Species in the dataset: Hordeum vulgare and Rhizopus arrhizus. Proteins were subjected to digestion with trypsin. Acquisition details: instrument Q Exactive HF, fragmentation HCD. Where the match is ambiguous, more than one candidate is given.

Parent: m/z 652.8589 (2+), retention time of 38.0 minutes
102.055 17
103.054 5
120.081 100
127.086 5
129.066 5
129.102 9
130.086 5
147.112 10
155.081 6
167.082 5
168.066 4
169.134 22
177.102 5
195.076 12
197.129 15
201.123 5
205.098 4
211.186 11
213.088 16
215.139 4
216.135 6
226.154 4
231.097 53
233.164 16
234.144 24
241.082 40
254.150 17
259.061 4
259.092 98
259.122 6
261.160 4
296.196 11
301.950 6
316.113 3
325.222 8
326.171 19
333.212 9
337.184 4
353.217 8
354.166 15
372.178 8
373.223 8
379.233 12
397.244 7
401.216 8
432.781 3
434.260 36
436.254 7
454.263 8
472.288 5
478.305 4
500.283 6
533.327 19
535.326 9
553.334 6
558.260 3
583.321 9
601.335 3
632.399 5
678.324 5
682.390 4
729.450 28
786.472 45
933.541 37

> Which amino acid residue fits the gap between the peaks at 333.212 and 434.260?
The separation is 101.048, consistent with threonine (T) at residue mass 101.048.

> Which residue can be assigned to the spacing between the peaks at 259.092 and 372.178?
The gap equals 113.086 and corresponds to leucine or isoleucine (L/I), which has a residue mass of 113.084.

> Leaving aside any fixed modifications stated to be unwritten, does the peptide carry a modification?
No, nothing to report.

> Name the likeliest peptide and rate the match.
EEIFGPVVTVSK
Confidence: confident

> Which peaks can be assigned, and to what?
y1 (147.11), y2 (234.14), y3 (333.21), y4 (434.26), y5 (533.33), y6 (632.40), y7 (729.45), y8 (786.47), y9 (933.54), b2 (259.09), b3 (372.18), y1-18 (129.10), y1-17 (130.09), y2-18 (216.14), b2-18 (241.08), b3-18 (354.17), b5-18 (558.26), a1 (102.06), a2 (231.10), internal GP-28 (127.09), internal GP (155.08), internal PV-28 (169.13), internal FG-28 (177.10), internal PV (197.13), internal VT (201.12), internal FG (205.10), internal IF-28 (233.16), internal GPV (254.15), internal IF (261.16), internal PVV (296.20), internal GPVV (353.22), internal PVVT (397.24), internal FGPV (401.22), F immonium (120.08)

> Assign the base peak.
Identity of m/z 120.081: F immonium - the immonium ion of phenylalanine.

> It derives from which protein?
Aldehyde dehydrogenase domain-containing protein (G6F51_004924, A0A9P7CCA1, Rhizopus oryzae), residues 393 to 404 (not unique: other genes encoding it, 3).

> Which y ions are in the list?
y1, y2, y3, y4, y5, y6, y7, y8 and y9.

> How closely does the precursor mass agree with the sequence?
By calculation the m/z is 652.8585, which means an error of +0.7 ppm.